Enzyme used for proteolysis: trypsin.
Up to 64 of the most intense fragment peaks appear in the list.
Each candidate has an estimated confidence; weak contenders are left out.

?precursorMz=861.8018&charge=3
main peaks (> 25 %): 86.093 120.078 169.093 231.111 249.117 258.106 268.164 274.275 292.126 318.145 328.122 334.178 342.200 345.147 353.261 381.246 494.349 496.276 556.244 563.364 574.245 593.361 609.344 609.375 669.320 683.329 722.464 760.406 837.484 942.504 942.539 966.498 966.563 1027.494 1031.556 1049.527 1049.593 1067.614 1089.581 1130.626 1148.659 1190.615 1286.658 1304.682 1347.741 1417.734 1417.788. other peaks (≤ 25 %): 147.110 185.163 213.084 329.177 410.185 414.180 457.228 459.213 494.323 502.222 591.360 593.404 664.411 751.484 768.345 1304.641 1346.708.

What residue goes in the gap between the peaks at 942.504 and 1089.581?
The peaks are 147.077 apart, matching phenylalanine (F) with residue mass 147.068.

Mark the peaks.
593.361 = y5, 664.411 = y6 +A, 942.504 = y8 +DY, 1089.581 = y9 +F, 1190.615 = y10 +T, 1304.641 = y11 +N, 1417.734 = y12 +L, 268.164 = b3 +PAV, 381.246 = b4 +I, 837.484 = b8, 966.498 = b9 +E, 1286.658 = y11-H2O, 591.360 = b6-H2O, 334.178 = internal GYL, 342.200 = internal ILD, 457.228 = internal LDLD, 120.078 = imm. F

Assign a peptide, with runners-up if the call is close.
PAVILDLDETVLNTFDYAGYLIK (secure, 99%)

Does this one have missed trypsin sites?
Missed cleavages: none.